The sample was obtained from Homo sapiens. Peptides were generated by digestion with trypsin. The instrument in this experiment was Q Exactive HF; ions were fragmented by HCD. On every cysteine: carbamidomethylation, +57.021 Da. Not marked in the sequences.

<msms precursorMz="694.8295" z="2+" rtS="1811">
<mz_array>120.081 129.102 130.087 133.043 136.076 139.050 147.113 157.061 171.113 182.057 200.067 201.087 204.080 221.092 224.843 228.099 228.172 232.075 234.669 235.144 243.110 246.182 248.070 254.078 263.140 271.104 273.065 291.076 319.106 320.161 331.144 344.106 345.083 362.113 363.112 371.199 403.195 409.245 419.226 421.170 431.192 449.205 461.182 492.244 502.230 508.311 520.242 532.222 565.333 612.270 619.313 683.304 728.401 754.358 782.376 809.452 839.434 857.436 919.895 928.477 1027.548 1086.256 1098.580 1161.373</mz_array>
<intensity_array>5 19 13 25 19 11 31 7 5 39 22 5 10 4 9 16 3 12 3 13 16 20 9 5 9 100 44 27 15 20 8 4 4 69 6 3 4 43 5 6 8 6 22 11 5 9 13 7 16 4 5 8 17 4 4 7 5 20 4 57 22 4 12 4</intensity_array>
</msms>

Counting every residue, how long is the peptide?
Length: 12 residues.

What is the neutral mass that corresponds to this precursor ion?
1387.644 Da, i.e. (m/z − 1.00728) × 2.

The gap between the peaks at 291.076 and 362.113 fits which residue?
Measured gap 71.037 versus residue mass 71.037: a match to alanine (A).

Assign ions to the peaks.
y1+	147.11
y2+	246.18
y3+	409.25
y4+	508.31
y5+	565.33
y6+	728.40
y7+	857.44
y8+	928.48
y9+	1027.55
y10+	1098.58
b2+	291.08
b3+	362.11
b4+	461.18
b5+	532.22
y1-H2O+	129.10
y1-NH3+	130.09
y2-H2O+	228.17
y7-H2O+	839.43
b2-H2O+	273.07
b3-H2O+	344.11
internal-AV	171.11
internal-AE	201.09
internal-CA-CO	204.08
internal-YG	221.09
internal-CA	232.08
internal-VY-CO	235.14
internal-VY	263.14
internal-YGV	320.16
internal-CAV	331.14
internal-AEYG	421.17
internal-EYGV	449.21
imm. C(cam)	133.04
imm. Y	136.08

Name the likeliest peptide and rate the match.
[+43.0058]-SCAVAEYGVYVK - very likely

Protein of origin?
Haptoglobin (HP, P00738), residues 380 to 391 (other genes whose proteins hold it: 1).

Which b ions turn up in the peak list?
b2, b3, b4 and b5.

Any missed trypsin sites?
No missed sites.

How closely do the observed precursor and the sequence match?
The mass error is +0.2 ppm, as the calculated m/z is 694.8294.